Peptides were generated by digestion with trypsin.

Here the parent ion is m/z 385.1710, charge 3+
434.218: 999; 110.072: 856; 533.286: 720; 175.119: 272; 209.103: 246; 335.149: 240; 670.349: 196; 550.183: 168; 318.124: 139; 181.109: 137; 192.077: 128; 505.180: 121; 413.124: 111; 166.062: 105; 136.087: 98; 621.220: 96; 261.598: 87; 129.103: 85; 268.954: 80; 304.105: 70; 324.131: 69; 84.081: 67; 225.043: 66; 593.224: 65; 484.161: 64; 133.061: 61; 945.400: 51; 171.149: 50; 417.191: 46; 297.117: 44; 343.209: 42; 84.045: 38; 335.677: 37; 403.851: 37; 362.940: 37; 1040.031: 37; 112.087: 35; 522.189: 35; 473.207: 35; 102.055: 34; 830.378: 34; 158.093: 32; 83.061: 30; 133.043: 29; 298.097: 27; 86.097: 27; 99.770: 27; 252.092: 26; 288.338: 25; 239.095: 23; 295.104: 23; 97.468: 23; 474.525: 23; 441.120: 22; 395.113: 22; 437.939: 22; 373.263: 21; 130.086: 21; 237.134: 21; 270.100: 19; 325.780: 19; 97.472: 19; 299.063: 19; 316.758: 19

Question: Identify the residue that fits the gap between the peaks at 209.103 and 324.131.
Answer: The step is 115.028; aspartate (D) has residue mass 115.027 and matches it.

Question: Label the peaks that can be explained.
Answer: 175.12 y1; 335.15 y2; 434.22 y3; 533.29 y4; 670.35 y5; 335.68 y5^2; 830.38 y6; 945.40 y7; 473.21 y7^2; 209.10 b2; 324.13 b3; 484.16 b4; 621.22 b5; 158.09 y1-NH3; 318.12 y2-NH3; 417.19 y3-NH3; 181.11 a2; 593.22 a5; 237.13 internal HV; 270.10 internal C(+57.02)H-CO; 298.10 internal C(+57.02)H; 413.12 internal HDC(+57.02); 550.18 internal HDC(+57.02)H; 110.07 imm. H; 112.09 imm. R-NH3; 133.04 imm. C(cam)

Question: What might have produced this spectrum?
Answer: AHDC(+57.02)HVVC(+57.02)R
How sure: 99%
Other contenders: n/a